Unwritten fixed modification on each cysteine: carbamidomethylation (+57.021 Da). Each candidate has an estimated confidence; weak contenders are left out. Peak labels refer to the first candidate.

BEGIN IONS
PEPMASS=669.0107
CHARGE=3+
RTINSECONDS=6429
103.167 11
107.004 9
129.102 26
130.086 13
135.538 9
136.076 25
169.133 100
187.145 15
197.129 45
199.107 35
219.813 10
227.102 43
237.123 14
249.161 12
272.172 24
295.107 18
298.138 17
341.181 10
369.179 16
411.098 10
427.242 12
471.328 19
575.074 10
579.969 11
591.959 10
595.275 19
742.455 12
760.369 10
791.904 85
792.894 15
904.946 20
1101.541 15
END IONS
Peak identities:
129.102: y1-H2O
130.086: y1-NH3
169.133: a2
197.129: b2
199.107: int(PE-CO)
227.102: int(PE)
298.138: int(PEA)
369.179: int(PEAA)
427.242: y8-H2O++
471.328: y4
595.275: int(PEPEAA)
742.455: y7
791.904: y15++
904.946: y17++
1101.541: y10
Peptide call: PVPEPEAALDDEEAAPVKK
Probability correct: 0.90
Elemental formula: C88H141N21O32; Calculated monoisotopic mass: 2004.0052 Da; Error: +2.6 ppm; Share of listed intensity explained: 68%; Protein's organism: Physcomitrium patens; Measured neutral mass: 2004.010 Da; Residues whose order the peaks leave open: P1-V2, P3-E4, P5-L9, D10-E12, E13-A15, P16-K19

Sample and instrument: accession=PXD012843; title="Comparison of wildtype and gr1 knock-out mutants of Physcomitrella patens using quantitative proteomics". The sample originates from Physcomitrium patens. Sample conditions: material: protonema; treatment: high light; time: 1 h; mixed genotypes: wild type background (plastid roGFP2 sensor line) and gr1 knockout. Cleavage enzyme: trypsin. Fragmentation: HCD; instrument: Q Exactive.